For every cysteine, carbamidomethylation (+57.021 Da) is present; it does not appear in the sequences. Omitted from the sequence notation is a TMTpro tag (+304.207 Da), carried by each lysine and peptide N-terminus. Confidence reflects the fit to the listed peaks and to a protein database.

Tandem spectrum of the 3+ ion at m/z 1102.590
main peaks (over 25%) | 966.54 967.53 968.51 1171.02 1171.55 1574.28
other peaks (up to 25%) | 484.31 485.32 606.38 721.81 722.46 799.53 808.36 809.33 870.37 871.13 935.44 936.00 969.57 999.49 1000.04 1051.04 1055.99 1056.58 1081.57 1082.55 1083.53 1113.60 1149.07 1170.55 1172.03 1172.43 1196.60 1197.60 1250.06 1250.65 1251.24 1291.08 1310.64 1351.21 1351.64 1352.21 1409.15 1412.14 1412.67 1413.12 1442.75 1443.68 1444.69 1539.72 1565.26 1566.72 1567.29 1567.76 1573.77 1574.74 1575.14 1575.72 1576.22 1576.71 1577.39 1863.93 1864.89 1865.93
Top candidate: WDSDTTKPSLEQLDDPAASGVPVLR
Confidence: 0.99
Modifications: only the fixed ones
Chemical formula: C133[13C]14H235N33[15N]4O48
Theoretical neutral mass: 3304.7436 Da
Explained intensity: 31%
Bond coverage: 12 of 24
Protein match: Phytase-like domain-containing protein (KY5_0552, A0A291Q1F8)
Protein positions: 362-386
Species: Streptomyces formicae
Precursor neutral mass: 3304.748 Da
Stretches of unproven order: W1-D2, S3-D4, S9-L10, P16-V21, P22-R25
Assignments: {"y10": 966.54, "b15²⁺": 1171.02, "y11": 1081.57, "b4": 808.36, "b2": 606.38, "y23²⁺": 1351.21, "b7²⁺": 721.81, "b13²⁺": 1055.99, "b11²⁺": 935.44, "y21²⁺": 1250.06, "y12": 1196.60, "b8": 1539.72, "y4": 484.31, "b12²⁺": 999.49, "b21²⁺": 1412.14, "b7": 1442.75, "y12 isotope": 1197.60, "y15": 1566.72, "y18": 1863.93, "b10²⁺": 870.37, "y19²⁺": 1149.07}

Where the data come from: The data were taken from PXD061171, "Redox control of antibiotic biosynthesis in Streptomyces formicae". The sample derives from Streptomyces formicae. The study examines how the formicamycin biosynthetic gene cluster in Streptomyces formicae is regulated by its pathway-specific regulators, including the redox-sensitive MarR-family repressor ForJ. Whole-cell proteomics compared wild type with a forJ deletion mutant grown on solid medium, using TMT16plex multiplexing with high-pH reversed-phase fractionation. The sample: material: whole-cell biomass; medium: SFM agar; time: 5 days growth. Digestion of the proteins employed trypsin. The mass spectrometer used was Orbitrap Eclipse, with CID as the fragmentation method. Fragments were measured at unit resolution, so match them within 0.5 m/z.